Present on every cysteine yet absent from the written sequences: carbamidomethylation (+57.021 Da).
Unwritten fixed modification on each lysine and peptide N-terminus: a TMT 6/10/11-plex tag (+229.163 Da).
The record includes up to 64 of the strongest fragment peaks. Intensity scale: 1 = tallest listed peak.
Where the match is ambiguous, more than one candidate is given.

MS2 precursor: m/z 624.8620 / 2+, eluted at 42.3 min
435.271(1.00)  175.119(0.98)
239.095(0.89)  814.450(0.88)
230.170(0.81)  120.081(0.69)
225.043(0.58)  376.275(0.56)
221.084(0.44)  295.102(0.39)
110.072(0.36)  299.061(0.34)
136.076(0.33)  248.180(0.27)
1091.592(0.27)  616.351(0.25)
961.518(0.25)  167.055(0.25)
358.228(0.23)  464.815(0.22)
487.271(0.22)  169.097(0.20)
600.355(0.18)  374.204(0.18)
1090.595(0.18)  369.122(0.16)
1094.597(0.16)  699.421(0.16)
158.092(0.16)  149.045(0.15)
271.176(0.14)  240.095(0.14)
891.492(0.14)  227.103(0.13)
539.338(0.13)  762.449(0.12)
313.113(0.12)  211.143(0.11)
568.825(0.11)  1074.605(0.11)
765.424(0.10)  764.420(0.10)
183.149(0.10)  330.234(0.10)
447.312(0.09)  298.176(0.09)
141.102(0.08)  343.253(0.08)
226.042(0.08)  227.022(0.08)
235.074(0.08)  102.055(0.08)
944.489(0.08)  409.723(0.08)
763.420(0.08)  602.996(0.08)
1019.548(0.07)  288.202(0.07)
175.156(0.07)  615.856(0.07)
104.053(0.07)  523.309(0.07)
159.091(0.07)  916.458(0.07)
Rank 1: QELVDFIR, confident, 99%
Molecular formula: C54[13C]4H94N13[15N]O16
Theoretical neutral mass: 1247.7077 Da
Precursor error: +1.4 ppm
From protein: DUF3574 domain-containing protein (E8L03_19990, A0ABX6NKC9)
Location: 122-129
Species: Oceanidesulfovibrio marinus
Stretches of unproven order: none
Fragment ions:
- E immonium, 102.055
- F immonium, 120.081
- y1-NH3, 158.092
- y1, 175.119
- intact tag, 230.170
- y2-NH3, 271.176
- y2, 288.202
- a1, 330.234
- b1, 358.228
- y3, 435.271
- b2, 487.271
- b3, 600.355
- precursor-H2O 2+, 615.856
- precursor-NH3 2+, 616.351
- b4, 699.421
- y6, 762.449
- b5, 814.450
- y7, 891.492
- b6-NH3, 944.489
- b6, 961.518
- b7, 1074.605

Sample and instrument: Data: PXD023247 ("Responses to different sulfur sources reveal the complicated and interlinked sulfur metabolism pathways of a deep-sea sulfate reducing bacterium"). The sample comes from Oceanidesulfovibrio marinus. Cleaved with trypsin. The measurements used Q Exactive Plus as the mass spectrometer and HCD for fragmentation.